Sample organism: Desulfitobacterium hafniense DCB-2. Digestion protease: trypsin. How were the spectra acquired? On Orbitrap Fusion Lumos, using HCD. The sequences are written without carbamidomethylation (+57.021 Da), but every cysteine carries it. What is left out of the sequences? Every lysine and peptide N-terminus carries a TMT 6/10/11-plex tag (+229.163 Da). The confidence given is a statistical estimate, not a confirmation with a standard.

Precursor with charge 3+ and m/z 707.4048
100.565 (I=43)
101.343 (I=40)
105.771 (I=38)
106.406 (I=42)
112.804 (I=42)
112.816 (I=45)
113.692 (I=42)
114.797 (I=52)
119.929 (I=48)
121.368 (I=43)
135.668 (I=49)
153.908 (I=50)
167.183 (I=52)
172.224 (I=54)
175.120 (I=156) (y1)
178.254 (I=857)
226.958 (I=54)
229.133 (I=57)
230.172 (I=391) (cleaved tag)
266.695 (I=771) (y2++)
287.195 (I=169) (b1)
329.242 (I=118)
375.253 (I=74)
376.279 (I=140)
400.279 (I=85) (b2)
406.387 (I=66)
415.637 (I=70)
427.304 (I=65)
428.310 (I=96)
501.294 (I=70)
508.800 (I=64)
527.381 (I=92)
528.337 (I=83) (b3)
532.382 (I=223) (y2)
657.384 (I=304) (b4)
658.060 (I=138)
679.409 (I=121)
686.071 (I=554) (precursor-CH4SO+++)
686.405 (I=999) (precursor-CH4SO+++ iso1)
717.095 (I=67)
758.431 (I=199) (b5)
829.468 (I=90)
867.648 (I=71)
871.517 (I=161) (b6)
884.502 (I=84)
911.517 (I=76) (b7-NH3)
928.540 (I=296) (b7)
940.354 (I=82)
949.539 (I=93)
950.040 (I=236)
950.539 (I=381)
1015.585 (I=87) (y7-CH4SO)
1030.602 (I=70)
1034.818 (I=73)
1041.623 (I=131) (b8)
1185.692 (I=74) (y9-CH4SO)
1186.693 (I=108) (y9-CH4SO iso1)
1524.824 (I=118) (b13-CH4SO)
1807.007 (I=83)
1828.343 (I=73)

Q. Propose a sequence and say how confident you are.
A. GLQETLGIGM[+15.9949]EVDKR (confident, 99%)

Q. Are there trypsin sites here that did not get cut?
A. 1 missed, following K14.

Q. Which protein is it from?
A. Nitrite and sulphite reductase 4Fe-4S region (Dhaf_3024, B8FZY6), residues 172 to 186.